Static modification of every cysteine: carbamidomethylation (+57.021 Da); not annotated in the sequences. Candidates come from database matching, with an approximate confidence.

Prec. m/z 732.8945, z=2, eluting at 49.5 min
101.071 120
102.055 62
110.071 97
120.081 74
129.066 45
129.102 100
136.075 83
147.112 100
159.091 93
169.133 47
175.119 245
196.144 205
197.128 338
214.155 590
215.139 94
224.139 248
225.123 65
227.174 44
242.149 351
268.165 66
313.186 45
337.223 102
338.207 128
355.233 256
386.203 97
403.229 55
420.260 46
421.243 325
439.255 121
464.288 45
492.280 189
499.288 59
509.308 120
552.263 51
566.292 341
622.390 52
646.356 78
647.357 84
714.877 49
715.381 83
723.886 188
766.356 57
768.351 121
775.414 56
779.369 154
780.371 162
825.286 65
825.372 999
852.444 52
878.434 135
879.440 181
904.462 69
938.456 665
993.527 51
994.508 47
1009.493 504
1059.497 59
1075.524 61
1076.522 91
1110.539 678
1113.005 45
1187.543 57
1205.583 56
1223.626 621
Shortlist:
- QLLTALGSDYVER (90%)
Molecular formula: C64H105N17O22
Theoretical neutral mass: 1463.7620 Da
Error: +8.5 ppm
Intensity explained: 69%
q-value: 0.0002
Protein match: ESX-5 secretion system protein EccC5 (eccC5, P9WNA5)
Taxon: Mycobacterium tuberculosis
Order not shown by the fragments: Q1-L2, S8-D9, V11-E12
Identified fragments: a1 (101.071), imm E (102.055), imm Y (136.075), y1 (175.119), int. LT-H2O (197.128), a2 (214.155), int. LT (215.139), b2-H2O (224.139), b2-NH3 (225.123), int. LL (227.174), b2 (242.149), b3-H2O (337.223), b3-NH3 (338.207), b3 (355.233), y3-NH3 (386.203), y3 (403.229), b4-NH3 (439.255), b5-H2O (509.308), y4 (566.292), b6-H2O (622.390), parent-H2O 2+ (723.886), y6 (768.351), y7 (825.372), y8 (938.456), y9 (1009.493), y10 (1110.539), y11 (1223.626)

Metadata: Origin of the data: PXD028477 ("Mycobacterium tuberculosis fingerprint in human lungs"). The study covers Homo sapiens and Mycobacterium tuberculosis H37Rv. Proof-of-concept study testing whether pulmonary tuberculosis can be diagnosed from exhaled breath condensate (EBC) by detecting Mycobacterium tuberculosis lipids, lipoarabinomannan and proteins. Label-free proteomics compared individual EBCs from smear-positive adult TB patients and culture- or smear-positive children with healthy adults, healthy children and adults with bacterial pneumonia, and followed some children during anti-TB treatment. The sample: material: exhaled breath condensate; extract: total protein, trypsin digest. Cleaved with trypsin. The measurements were made on Q Exactive HF-X.